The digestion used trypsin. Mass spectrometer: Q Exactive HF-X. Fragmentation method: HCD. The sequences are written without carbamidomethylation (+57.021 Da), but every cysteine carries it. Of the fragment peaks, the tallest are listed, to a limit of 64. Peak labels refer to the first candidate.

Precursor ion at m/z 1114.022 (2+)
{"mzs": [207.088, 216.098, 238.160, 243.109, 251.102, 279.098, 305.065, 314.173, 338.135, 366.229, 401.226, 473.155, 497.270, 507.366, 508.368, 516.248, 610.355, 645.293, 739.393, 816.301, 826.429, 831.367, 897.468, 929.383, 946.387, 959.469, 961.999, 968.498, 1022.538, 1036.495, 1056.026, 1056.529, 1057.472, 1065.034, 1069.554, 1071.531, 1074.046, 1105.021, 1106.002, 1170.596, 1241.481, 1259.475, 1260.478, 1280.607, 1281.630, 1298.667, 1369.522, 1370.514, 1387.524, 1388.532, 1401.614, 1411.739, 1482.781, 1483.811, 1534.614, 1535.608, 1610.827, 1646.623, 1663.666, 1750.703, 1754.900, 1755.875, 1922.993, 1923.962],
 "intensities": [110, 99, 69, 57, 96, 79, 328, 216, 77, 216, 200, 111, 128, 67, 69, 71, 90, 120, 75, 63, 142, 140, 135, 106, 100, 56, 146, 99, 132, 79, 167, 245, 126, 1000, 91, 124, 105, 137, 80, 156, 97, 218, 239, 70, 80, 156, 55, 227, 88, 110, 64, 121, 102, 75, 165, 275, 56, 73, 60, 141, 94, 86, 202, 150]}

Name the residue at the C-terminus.
Lysine [K].

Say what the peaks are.
y3 (366.229); y4 (497.270); y5 (610.355); y6 (739.393); y7 (826.429); y8 (897.468); y9 (968.498); y10 (1069.554); y11 (1170.596); y12 (1298.667); y13 (1411.739); y14 (1482.781); y15 (1610.827); y17 (1754.900); y19 (1922.993); y19^2 (961.999); b2 (305.065); b4 (473.155); b8 (816.301); b9 (929.383); b14 (1401.614); y12-NH3 (1281.630); y20-H2O^2 (1036.495); b2-H3PO4 (207.088); b10-H3PO4 (959.469); precursor-H3PO4^2 (1065.034); precursor-H2O^2 (1105.021); SQ internal (216.098)

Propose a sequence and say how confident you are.
HS(ph)PAGSQALQTTAASELMSQK(+4) (99%)

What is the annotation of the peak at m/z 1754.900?
You are looking at y17 at m/z 1754.900, which corresponds to the last 17 residues (GSQALQTTAASELMSQK), charge 1+.

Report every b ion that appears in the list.
b2, b4, b8, b9 and b14.

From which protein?
NF-X1-type zinc finger protein NFXL1 (NFXL1, Q6ZNB6), residues 64 to 84.

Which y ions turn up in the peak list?
y3, y4, y5, y6, y7, y8, y9, y10, y11, y12, y13, y14, y15, y17 and y19.